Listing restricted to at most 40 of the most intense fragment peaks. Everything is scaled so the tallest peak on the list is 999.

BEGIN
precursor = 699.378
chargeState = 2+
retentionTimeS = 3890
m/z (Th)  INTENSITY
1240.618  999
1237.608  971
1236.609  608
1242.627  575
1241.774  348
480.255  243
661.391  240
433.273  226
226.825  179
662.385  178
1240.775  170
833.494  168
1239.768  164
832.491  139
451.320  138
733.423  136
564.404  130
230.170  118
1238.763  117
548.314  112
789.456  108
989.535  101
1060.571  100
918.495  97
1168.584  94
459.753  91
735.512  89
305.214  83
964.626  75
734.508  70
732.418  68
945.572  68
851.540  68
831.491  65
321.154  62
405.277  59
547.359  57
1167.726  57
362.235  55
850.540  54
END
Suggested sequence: [TMTpro]-GWLQEAAYR
Certainty: 90%
Formula: C58[13C]7H97N15[15N]2O17
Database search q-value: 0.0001
Protein match: Urocanate hydratase (hutU, Q6MJM2)
Position in protein: 21-29
Species: Bdellovibrio bacteriovorus
Observed mass: 1396.741 Da
Order not shown by the fragments: Y8-R9
Ion assignments:
y4 480.255
b3 661.391
b2 548.314
b4 789.456
b6 989.535
b7 1060.571
b5 918.495
tag ion 305.214
y2-NH3 321.154
b1 362.235

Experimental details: Sample source (organism): Bdellovibrio bacteriovorus HD100. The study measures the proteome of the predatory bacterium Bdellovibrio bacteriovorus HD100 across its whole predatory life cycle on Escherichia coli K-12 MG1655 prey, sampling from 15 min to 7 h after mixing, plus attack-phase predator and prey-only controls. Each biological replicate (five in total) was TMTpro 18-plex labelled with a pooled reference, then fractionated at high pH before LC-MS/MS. Conditions of this sample: strain: HD100 and K-12 MG1655; material: cell pellet; genotype: wild type; medium: Ca/HEPES buffer. The sample was digested using trypsin. Measurements were performed with Orbitrap Fusion Lumos as the instrument.